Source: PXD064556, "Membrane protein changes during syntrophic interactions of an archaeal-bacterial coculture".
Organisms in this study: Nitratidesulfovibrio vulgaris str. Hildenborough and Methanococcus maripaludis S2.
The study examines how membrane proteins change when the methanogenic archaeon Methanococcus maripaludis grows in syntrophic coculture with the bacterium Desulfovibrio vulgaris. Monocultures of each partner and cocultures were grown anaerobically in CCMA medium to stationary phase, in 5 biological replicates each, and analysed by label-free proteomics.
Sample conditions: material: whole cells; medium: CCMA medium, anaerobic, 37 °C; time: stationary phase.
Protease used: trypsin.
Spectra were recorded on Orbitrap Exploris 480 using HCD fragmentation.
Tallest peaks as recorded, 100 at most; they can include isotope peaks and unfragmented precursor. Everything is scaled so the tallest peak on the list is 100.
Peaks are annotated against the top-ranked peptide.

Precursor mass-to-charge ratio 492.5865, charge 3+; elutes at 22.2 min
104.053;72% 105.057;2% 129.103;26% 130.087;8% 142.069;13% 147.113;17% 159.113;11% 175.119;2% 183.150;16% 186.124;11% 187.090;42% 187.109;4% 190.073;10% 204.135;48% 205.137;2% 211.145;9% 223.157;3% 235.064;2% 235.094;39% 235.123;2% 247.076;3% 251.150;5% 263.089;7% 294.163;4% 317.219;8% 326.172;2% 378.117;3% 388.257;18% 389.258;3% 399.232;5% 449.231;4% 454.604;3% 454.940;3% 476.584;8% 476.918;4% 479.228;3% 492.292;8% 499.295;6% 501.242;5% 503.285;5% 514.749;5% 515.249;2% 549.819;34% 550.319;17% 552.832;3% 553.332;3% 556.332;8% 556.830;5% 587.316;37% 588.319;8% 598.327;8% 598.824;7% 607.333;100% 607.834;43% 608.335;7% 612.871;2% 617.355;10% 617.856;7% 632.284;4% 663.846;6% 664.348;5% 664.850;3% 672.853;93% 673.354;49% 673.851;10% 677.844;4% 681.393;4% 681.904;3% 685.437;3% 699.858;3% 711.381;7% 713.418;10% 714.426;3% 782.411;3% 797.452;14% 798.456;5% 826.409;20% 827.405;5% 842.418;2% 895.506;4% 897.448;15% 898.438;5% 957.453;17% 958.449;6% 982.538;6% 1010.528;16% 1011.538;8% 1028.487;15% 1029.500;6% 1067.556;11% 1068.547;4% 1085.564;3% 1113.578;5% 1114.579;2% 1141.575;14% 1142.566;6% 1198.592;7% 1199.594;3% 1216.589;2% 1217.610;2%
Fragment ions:
- 147.113: y1
- 204.135: y2
- 317.219: y3
- 159.113: y3++
- 388.257: y4
- 503.285: y5
- 713.418: y7
- 499.295: y9++
- 549.819: y10++
- 607.333: y11++
- 672.853: y12++
- 263.089: b2
- 378.117: b3
- 129.103: y1-H2O
- 130.087: y1-NH3
- 186.124: y2-H2O
- 187.109: y2-NH3
- 598.327: y11-H2O++
- 663.846: y12-H2O++
- 235.094: a2
- 183.150: internal PL-CO
- 211.145: internal PL
- 247.076: internal MD
- 326.172: internal PLD
- 501.242: internal DTQR
- 104.053: imm. M
- 105.057: imm. M iso1
- 205.137: y2 iso1
- 389.258: y4 iso1
- 550.319: y10++ iso1
- 598.824: y11-H2O++ iso1
- 607.834: y11++ iso1
- 608.335: y11++ iso2
- 664.348: y12-H2O++ iso1
- 664.850: y12-H2O++ iso2
- 673.354: y12++ iso1
- 673.851: y12++ iso2
- 714.426: y7 iso1
Candidate sequences:
* MMDTQRPLDALGK, 99%
Explained intensity: 62%
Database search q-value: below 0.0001
Neutral mass: 1474.738 Da
Residues the ladder does not order: Q5-R6, P7-L8